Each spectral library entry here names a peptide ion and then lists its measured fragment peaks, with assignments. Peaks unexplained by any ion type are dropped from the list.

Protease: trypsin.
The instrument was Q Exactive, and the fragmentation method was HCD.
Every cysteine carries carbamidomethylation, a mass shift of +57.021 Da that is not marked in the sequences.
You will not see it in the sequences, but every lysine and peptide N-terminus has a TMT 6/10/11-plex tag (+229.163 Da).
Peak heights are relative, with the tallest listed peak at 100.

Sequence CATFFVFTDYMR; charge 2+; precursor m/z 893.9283
120.08|63 immonium F
136.08|51 immonium Y
175.12|34 y1
230.17|100 whole tag
362.21|11 a1
390.20|11 b1
469.22|37 y3
562.28|17 b3
709.35|18 b4
856.42|15 b5
955.49|12 b6
Match confidence: 0.99

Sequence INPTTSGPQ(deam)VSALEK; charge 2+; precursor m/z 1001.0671
199.11|2 PT internal
227.10|6 PQ(deam) internal
230.17|100 whole tag
315.26|27 a1
343.25|28 b1
376.28|22 y1
429.30|9 a2
457.30|40 b2
505.32|13 y2
618.40|9 y3
655.40|3 b4
689.44|3 y4
738.44|3 b5-H2O
756.44|8 b5
776.47|14 y5
843.47|3 b6
875.54|2 y6
900.50|3 b7
1101.64|7 y8
1126.59|7 b9
1158.66|7 y9
1245.69|3 y10
1544.83|4 y13
Match confidence: 0.98

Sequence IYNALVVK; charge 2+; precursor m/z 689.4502
136.08|7 immonium Y
230.17|100 whole tag
315.26|20 a1
343.25|22 b1
349.15|4 YNA internal
376.28|31 y1
475.34|7 y2
506.32|3 b2
574.41|5 y3
620.36|9 b3
663.40|4 a4
687.50|4 y4
691.40|9 b4
804.48|8 b5
903.55|5 b6
Match confidence: 0.99

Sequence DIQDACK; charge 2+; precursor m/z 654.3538
230.17|100 whole tag
315.13|2 QDA internal
345.20|38 b1
376.28|27 y1
430.29|8 a2
458.28|19 b2
536.31|8 y2
586.34|8 b3
607.34|19 y3
701.37|28 b4
722.37|7 y4
772.40|3 b5
850.43|2 y5
Match confidence: 0.99